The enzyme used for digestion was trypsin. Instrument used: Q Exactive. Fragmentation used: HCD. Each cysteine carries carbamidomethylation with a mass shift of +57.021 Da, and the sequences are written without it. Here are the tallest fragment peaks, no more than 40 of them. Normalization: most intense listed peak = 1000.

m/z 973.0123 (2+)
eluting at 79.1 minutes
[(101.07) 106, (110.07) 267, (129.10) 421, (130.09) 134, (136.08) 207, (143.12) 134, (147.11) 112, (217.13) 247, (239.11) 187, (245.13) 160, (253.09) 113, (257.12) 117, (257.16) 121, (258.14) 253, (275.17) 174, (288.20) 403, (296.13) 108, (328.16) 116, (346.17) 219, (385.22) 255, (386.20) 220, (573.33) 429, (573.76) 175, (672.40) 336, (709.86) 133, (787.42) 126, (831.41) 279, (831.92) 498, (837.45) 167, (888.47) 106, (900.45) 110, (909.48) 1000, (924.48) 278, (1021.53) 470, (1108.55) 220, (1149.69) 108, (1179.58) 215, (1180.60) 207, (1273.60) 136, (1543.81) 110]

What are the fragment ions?
147.11 y1 +K
275.17 y2 +Q
573.33 y5 +GLQ
672.40 y6 +V
787.42 y7 +D
1108.55 y10 +SPH
1179.58 y11 +A
831.41 y15(2+)
837.45 b8
924.48 b9 +S
1021.53 b10 +P
1273.60 b12 +HD
129.10 y1-H2O
130.09 y1-NH3
257.16 y2-H2O
258.14 y2-NH3
386.20 y3-NH3
143.12 a2
296.13 int. HAS
346.17 int. PFT
101.07 imm Q
110.07 imm H

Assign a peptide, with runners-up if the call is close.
{"LGLPFTHASPHDVGLQQK": "firm"}

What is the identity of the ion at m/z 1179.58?
That's y11 at m/z 1179.58, in other words the last 11 residues (ASPHDVGLQQK), charge 1+.

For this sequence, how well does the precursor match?
m/z calculated: 973.0181. Resulting error: -6.0 ppm.